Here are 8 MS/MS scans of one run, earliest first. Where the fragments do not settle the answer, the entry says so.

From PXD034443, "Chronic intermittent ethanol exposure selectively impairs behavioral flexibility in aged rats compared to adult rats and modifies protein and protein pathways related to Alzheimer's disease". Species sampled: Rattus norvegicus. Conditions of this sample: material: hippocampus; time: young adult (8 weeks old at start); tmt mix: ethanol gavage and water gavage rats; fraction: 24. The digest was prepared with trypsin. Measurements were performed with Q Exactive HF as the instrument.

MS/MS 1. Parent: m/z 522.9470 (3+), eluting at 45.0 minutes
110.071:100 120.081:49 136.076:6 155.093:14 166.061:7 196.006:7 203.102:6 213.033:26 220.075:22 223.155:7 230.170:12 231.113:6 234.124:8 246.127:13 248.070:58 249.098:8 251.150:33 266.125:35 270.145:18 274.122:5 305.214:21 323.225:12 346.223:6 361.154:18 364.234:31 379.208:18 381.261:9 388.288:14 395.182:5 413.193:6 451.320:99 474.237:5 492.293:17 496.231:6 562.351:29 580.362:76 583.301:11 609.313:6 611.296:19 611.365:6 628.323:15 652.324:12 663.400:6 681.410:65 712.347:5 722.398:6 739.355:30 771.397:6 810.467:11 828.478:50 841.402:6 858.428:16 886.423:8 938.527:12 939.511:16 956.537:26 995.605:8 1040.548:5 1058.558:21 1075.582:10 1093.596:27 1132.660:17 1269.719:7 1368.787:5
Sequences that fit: {"SC[Carbamidomethyl]LLHQFTEK[TMTpro]": 0.99}
Interpreted peaks:
immonium H 110.071
immonium F 120.081
a2 220.075
internal LH-CO 223.155
internal C[Carbamidomethyl]L-CO 246.127
b2 248.070
internal LH 251.150
internal HQ 266.125
internal C[Carbamidomethyl]L 274.122
intact tag 305.214
b3 361.154
internal LLH 364.234
internal LHQ 379.208
internal HQF 413.193
y1 451.320
b4 474.237
internal LLHQ 492.293
y2-H2O 562.351
y2 580.362
a5 583.301
b5 611.296
y3-H2O 663.400
y3 681.410
b6 739.355
y4-H2O 810.467
y4 828.478
a7 858.428
b7 886.423
y5-H2O 938.527
y5-NH3 939.511
y5 956.537
y6-H2O 1075.582
y6 1093.596

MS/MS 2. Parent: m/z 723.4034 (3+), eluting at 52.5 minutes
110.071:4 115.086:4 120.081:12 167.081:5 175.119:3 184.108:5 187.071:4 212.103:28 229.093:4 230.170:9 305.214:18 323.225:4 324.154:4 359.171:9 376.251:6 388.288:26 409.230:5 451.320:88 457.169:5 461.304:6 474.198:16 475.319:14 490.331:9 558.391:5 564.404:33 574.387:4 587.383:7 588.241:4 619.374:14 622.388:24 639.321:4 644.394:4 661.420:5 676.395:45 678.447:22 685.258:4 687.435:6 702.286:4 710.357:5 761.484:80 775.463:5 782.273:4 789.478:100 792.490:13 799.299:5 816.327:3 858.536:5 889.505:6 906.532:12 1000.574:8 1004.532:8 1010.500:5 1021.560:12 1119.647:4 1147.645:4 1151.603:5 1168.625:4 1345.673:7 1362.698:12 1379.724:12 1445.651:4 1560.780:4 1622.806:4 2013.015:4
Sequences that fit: {"K[TMTpro]GEGLPNFDNNNIK[TMTpro]": 0.50, "[TMTpro]-KGEGLPNFDNNNIK[TMTpro]": 0.45}
Interpreted peaks (top candidate):
immonium F 120.081
internal PN-CO 184.108
internal GE 187.071
internal PN 212.103
internal NN 229.093
intact tag 305.214
internal PNF 359.171
y1 451.320
internal PNFD 474.198
b2 490.331
y2 564.404
internal PNFDN 588.241
b3 619.374
y3-NH3 661.420
b4 676.395
y3 678.447
internal PNFDNN 702.286
a5 761.484
y4-NH3 775.463
b5 789.478
y4 792.490
y5-NH3 889.505
y5 906.532
b7 1000.574
y6-NH3 1004.532
y6 1021.560
a8 1119.647
b8 1147.645
y7-NH3 1151.603
y7 1168.625
y9-NH3 1362.698
y9 1379.724

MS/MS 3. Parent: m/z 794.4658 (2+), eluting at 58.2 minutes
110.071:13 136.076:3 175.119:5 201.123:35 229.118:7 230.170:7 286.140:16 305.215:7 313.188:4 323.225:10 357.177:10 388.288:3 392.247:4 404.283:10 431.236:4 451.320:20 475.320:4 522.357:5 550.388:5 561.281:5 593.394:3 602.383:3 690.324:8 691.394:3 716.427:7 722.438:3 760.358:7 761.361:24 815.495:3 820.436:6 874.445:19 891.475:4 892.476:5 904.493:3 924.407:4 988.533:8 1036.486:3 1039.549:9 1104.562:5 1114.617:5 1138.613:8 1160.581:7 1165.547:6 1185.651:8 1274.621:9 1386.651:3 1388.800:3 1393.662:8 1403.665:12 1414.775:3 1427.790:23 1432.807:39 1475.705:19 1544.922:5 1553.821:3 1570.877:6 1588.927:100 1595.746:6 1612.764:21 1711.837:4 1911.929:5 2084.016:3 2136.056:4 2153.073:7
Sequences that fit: {"[TMTpro]-VASEEAFVK[TMTpro]": 0.90}
Interpreted peaks:
intact tag 305.215
b1 404.283
y1 451.320
b2 475.320
y2 550.388
b4 691.394
b5 820.436
b6 891.475

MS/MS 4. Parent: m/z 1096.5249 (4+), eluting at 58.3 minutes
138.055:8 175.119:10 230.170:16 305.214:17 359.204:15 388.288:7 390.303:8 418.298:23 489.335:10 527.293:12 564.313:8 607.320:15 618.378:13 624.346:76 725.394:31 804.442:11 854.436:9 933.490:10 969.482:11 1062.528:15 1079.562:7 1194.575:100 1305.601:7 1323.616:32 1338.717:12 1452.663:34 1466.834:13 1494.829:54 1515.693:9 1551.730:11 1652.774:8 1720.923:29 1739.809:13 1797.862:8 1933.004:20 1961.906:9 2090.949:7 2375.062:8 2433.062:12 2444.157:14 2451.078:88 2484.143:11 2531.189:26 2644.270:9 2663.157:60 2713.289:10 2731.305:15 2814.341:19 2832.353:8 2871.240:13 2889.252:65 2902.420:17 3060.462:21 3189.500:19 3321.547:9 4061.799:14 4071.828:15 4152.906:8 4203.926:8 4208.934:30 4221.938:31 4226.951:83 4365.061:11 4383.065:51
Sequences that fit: {"[TMTpro]-LAEGEEEK[TMTpro]PEPDGSSEESISTVEEPENETPPAPSR, carrying a sodium ion in place of a proton (+21.982 Da) at an undetermined site": 0.90}
Interpreted peaks:
y1 175.119
intact tag 305.214
y3 359.204
a1 390.303
b1 418.298
b2 489.335
y5 527.293
y6-NH3 607.320
b3 618.378
y6 624.346
y7 725.394
b5 804.442
y8 854.436
b6 933.490
b7 1062.528
y11 1194.575
y12-H2O 1305.601
y12 1323.616
y13 1452.663
a8 1466.834
b8 1494.829
y14 1551.730
y15 1652.774
b10 1720.923
y16 1739.809
b12 1933.004
y19 2090.949
y23-H2O 2433.062
b17 2444.157
y23 2451.078
b18 2531.189
b19 2644.270
y25 2663.157
b20-H2O 2713.289
b20 2731.305
b21-H2O 2814.341
b21 2832.353
y27-H2O 2871.240
y27 2889.252
b23 3060.462
b24 3189.500
y28 3321.547
b34 4208.934
precursor 4383.065

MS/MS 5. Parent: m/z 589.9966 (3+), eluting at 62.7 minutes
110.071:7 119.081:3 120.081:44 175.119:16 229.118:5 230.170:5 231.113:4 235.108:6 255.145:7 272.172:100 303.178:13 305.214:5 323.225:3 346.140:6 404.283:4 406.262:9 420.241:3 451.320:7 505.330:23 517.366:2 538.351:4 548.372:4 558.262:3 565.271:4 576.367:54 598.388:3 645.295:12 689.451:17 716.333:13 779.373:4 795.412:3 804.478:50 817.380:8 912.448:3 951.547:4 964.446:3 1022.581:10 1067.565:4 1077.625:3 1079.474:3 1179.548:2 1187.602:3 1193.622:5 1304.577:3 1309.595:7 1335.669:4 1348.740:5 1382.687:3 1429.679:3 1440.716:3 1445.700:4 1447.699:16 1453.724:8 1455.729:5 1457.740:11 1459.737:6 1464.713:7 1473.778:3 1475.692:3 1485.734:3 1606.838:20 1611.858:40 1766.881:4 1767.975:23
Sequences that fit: no peptide assigned

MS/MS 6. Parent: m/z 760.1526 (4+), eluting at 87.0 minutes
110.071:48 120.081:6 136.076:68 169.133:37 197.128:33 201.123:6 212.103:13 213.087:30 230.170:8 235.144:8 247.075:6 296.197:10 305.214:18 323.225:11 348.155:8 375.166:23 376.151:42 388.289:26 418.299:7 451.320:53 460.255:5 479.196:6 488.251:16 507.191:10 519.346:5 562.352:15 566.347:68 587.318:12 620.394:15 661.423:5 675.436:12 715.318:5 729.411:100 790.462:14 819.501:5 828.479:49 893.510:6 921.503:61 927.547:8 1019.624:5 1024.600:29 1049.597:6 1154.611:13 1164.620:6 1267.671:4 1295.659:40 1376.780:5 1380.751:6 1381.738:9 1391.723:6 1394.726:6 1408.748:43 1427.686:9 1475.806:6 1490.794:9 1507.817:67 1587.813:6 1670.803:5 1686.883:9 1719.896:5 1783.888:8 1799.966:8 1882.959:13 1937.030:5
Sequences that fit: {"MDLEK[TMTpro]PNYIVPDYMPVVYDK[TMTpro]": 0.99}
Interpreted peaks:
immonium Y 136.076
internal VP-CO 169.133
internal VP 197.128
internal PN 212.103
internal PD 213.087
b2 247.075
internal PVV 296.197
intact tag 305.214
internal PNY 375.166
internal PDY 376.151
y1 451.320
internal PNYI 488.251
internal PDYM 507.191
internal EK[TMTpro] 562.352
y2 566.347
internal PNYIV 587.318
internal LEK[TMTpro] 675.436
y3 729.411
internal DLEK[TMTpro] 790.462
y4 828.479
a5 893.510
b5 921.503
y5 927.547
y6 1024.600
a8 1267.671
b8 1295.659
a9 1380.751
b9-NH3 1391.723
b9 1408.748
b10-NH3 1490.794
b10 1507.817
b12 1719.896
b13 1882.959

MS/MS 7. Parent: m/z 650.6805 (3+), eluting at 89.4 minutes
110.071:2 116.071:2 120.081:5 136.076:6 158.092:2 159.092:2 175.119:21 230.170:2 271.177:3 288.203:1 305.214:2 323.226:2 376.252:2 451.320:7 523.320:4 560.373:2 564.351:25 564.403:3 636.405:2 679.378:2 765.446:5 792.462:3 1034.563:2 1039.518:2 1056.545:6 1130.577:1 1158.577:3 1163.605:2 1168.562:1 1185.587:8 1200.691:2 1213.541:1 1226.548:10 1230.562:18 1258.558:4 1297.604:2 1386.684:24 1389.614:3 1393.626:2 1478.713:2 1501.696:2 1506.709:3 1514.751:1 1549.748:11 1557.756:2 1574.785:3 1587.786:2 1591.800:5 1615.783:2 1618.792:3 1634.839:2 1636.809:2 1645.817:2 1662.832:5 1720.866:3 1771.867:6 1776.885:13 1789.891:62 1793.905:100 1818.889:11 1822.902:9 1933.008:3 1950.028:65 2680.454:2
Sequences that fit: {"[TMTpro]-AFLEENQLDYIIR, carrying a sodium ion in place of a proton (+21.982 Da) at an undetermined site": 0.90}
Interpreted peaks:
immonium F 120.081
immonium Y 136.076
y1-NH3 158.092
y1 175.119
y2-NH3 271.177
y2 288.203
intact tag 305.214
b1 376.252
b2 523.320
y4 564.351
b3 636.405
y5 679.378
b4 765.446
y6 792.462
y8 1034.563
a7 1130.577
b7 1158.577
y9-NH3 1168.562
y9 1185.587
y10-NH3 1297.604
b9 1386.684
b10 1549.748
y12-NH3 1557.756
y12 1574.785
a11 1634.839
b11-NH3 1645.817
b11 1662.832
precursor 1950.028

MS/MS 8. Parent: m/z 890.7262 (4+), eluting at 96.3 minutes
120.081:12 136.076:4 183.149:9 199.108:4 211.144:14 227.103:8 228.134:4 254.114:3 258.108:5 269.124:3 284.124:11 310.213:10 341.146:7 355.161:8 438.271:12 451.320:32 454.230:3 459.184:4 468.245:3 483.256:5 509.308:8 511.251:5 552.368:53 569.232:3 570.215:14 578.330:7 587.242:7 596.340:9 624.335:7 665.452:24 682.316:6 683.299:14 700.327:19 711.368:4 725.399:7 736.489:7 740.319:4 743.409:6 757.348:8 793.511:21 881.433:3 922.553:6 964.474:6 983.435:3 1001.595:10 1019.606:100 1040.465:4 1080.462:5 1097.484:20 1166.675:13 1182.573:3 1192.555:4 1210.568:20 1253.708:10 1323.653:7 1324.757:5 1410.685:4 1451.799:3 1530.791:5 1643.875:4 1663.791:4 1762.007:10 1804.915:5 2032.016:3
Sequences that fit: {"QESNQIGPEGGILSSTTVPLVQASFPEGALTK[TMTpro]": 0.99}
Interpreted peaks:
immonium F 120.081
internal PL-CO 183.149
internal PE-CO 199.108
internal PL 211.144
internal PE 227.103
internal VQ 228.134
b2 258.108
internal GPE 284.124
internal VPL 310.213
internal GPEG 341.146
internal PEGA 355.161
internal PLVQ 438.271
y1 451.320
internal PEGGI 454.230
b4 459.184
internal PEGAL 468.245
internal PLVQA 509.308
y2 552.368
b5-H2O 569.232
b5-NH3 570.215
b5 587.242
internal PLVQAS 596.340
y3 665.452
b6-H2O 682.316
b6-NH3 683.299
b6 700.327
y4 736.489
b7-NH3 740.319
b7 757.348
y5 793.511
y6 922.553
b9 983.435
y7-H2O 1001.595
y7 1019.606
b10 1040.465
b11-NH3 1080.462
b11 1097.484
y8 1166.675
a12 1182.573
b12-H2O 1192.555
b12 1210.568
y9 1253.708
b13 1323.653
b14 1410.685
y14 1762.007